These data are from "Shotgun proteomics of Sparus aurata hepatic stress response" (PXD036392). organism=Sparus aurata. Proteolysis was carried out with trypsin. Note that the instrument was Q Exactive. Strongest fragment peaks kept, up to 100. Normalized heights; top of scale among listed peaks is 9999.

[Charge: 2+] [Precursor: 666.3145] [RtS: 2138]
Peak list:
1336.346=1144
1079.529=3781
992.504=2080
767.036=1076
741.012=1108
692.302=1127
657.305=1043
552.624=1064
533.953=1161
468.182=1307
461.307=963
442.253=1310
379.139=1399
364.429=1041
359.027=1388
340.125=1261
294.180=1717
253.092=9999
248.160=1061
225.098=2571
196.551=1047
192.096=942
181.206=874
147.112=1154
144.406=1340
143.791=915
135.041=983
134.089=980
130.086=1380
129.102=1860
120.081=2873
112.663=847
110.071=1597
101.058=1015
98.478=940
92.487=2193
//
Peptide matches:
1) DHSGALQAEEFK 0.90
Elemental formula: C57H86N16O21; Calculated mass: 1330.6153 Da; Error: -0.7 ppm; Explained intensity: 60%; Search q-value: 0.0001; Order not shown by the fragments: D1-H2, G4-A5, L6-E10
Fragment annotation:
ion	m/z
imm H	110.071
imm F	120.081
y1-H2O	129.102
y1-NH3	130.086
y1	147.112
a2	225.098
b2	253.092
y2	294.180
b3	340.125
b4-H2O	379.139
b5	468.182
parent-H2O++	657.305
b7-NH3	692.302
y9	992.504
y10	1079.529